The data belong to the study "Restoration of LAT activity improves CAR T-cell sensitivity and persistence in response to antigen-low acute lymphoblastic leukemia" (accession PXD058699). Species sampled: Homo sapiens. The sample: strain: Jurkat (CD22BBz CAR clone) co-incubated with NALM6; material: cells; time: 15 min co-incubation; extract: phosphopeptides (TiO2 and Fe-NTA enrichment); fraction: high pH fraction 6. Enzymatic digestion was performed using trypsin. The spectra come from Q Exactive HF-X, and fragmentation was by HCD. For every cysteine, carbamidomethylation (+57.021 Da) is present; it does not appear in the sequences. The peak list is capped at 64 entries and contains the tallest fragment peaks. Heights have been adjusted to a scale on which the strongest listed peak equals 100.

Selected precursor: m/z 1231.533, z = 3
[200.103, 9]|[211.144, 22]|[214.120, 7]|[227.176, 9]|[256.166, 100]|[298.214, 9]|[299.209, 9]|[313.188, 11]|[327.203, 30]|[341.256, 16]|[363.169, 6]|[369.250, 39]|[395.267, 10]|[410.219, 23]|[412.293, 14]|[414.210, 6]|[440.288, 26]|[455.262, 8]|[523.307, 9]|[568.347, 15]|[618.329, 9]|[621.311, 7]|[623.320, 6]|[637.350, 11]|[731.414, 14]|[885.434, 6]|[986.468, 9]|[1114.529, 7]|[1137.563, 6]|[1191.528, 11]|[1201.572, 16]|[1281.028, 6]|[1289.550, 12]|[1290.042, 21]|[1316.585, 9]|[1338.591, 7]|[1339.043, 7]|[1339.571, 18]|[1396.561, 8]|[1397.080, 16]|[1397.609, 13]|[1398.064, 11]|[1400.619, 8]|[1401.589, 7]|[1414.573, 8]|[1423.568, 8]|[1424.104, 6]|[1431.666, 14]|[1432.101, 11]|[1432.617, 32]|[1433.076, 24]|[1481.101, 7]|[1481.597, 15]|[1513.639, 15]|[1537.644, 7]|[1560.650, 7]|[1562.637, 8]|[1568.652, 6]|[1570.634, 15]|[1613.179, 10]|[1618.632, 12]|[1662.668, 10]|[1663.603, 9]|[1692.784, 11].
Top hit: AALLAQYADVT[+79.9663]DEEDEADEK[+4.0251]DDSGATTM[+15.9949]NIGSDK[+4.0251]
Confidence: good
Modifications: phosphorylation on T11, a SILAC label on K20, oxidation on M28 and a SILAC label on K34 | Elemental formula: C146H223[2H]8N38O69PS | Matched intensity: 60%
Marked peaks:
[200.103, 9] [internal AQ]|[211.144, 22] [n/a]|[214.120, 7] [n/a]|[227.176, 9] [internal LL]|[256.166, 100] [b3]|[298.214, 9] [internal ALL]|[299.209, 9] [n/a]|[313.188, 11] [internal LAQ]|[327.203, 30] [n/a]|[341.256, 16] [a4]|[363.169, 6] [internal AQY]|[369.250, 39] [b4]|[395.267, 10] [n/a]|[410.219, 23] [y4]|[412.293, 14] [a5]|[414.210, 6] [n/a]|[440.288, 26] [b5]|[455.262, 8] [n/a]|[523.307, 9] [y5]|[568.347, 15] [b6]|[618.329, 9] [n/a]|[621.311, 7] [n/a]|[623.320, 6] [n/a]|[637.350, 11] [y6]|[731.414, 14] [b7]|[885.434, 6] [y8]|[986.468, 9] [y9]|[1114.529, 7] [y11]|[1137.563, 6] [n/a]|[1191.528, 11] [n/a]|[1201.572, 16] [y12]|[1281.028, 6] [b23-H2O^2]|[1289.550, 12] [n/a]|[1290.042, 21] [b23^2]|[1316.585, 9] [y13]|[1338.591, 7] [n/a]|[1339.043, 7] [y24^2]|[1339.571, 18] [y25-H3PO4^2]|[1396.561, 8] [n/a]|[1397.080, 16] [y26-H3PO4^2]|[1397.609, 13] [n/a]|[1398.064, 11] [n/a]|[1400.619, 8] [n/a]|[1401.589, 7] [n/a]|[1414.573, 8] [y14-NH3]|[1423.568, 8] [n/a]|[1424.104, 6] [n/a]|[1431.666, 14] [n/a]|[1432.101, 11] [n/a]|[1432.617, 32] [y27-H3PO4^2]|[1433.076, 24] [n/a]|[1481.101, 7] [n/a]|[1481.597, 15] [y27^2]|[1513.639, 15] [n/a]|[1537.644, 7] [n/a]|[1560.650, 7] [n/a]|[1562.637, 8] [n/a]|[1568.652, 6] [n/a]|[1570.634, 15] [n/a]|[1613.179, 10] [n/a]|[1618.632, 12] [y29-NH3^2]|[1662.668, 10] [y30^2]|[1663.603, 9] [n/a]|[1692.784, 11] [y16].